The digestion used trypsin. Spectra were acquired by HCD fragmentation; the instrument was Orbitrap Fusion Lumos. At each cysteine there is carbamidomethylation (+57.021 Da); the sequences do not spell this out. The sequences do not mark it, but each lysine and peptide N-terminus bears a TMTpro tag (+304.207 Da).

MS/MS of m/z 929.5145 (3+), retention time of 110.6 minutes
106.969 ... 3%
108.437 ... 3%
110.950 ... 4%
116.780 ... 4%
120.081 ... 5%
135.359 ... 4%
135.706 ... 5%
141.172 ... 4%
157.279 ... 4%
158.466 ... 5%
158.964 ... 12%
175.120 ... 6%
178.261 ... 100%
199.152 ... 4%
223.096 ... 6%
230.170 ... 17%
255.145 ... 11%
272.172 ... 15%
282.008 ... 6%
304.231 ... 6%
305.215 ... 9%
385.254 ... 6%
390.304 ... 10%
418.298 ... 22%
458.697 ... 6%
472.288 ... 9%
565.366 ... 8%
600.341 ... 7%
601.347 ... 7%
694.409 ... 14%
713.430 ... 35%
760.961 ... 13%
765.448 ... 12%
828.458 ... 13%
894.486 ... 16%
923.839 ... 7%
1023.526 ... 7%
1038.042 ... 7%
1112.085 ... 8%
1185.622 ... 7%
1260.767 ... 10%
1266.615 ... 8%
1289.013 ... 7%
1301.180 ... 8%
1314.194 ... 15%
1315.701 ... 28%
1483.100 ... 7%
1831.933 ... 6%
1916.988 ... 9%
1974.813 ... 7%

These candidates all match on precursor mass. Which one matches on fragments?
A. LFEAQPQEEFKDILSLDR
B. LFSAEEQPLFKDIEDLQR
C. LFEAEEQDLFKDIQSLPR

(C)
Matched b and y ions: 5 for A, 3 for B and 16 for C.

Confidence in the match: very strong, 99%
Labelled peaks: 120.08 [imm. F]; 175.12 [y1]; 255.15 [y2-NH3]; 272.17 [y2]; 305.22 [intact tag]; 385.25 [y3]; 390.30 [a1]; 418.30 [b1]; 472.29 [y4]; 565.37 [b2]; 600.34 [y5]; 694.41 [b3]; 713.43 [y6]; 760.96 [y10^2+]; 765.45 [b4]; 828.46 [y7]; 894.49 [b5]; 923.84 [prec-NH3^3+]; 1023.53 [b6]; 1260.77 [y8]; 1266.62 [b8]